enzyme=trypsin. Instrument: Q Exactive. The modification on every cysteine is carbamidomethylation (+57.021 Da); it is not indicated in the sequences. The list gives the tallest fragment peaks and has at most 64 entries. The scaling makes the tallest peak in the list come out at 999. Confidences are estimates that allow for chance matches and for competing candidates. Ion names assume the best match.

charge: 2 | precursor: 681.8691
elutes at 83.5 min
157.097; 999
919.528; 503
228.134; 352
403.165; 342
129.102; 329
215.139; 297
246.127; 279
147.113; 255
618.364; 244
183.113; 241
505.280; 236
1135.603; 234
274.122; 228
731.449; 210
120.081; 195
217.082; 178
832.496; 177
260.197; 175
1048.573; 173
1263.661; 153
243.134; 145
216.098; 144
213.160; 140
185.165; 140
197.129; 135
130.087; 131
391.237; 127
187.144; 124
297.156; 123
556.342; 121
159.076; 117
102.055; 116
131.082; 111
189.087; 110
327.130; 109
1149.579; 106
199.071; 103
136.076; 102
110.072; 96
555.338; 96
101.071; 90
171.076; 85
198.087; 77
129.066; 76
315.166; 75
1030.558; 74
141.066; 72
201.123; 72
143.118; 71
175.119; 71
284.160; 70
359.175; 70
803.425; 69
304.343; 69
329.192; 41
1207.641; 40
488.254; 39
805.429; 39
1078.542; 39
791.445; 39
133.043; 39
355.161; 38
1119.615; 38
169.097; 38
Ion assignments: 147.113: y1; 260.197: y2; 391.237: y3; 505.280: y4; 618.364: y5; 731.449: y6; 832.496: y7; 919.528: y8; 1048.573: y9; 1135.603: y10; 1263.661: y12; 157.097: b2; 228.134: b3; 315.166: b4; 130.087: y1-17; 488.254: y4-17; 1030.558: y9-18; 297.156: b4-18; 129.102: a2; 101.071: internal-GA-28; 129.066: internal-GA; 131.082: internal-AS-28; 141.066: internal-AS-18; 159.076: internal-AS; 171.076: internal-ST-18; 187.144: internal-TL-28; 189.087: internal-ST; 197.129: internal-TL-18; 198.087: internal-GAS-18; 199.071: internal-SE-18; 215.139: internal-TL; 216.098: internal-GAS; 217.082: internal-SE; 359.175: internal-LNM; 102.055: immonium E
Suggested sequence: VGASESTLLNMLK
Match confidence: 0.99
Elemental formula: C58H103N15O20S; Precursor error: +0.9 ppm; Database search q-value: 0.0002; Neutral mass: 1361.724 Da; Order not shown by the fragments: none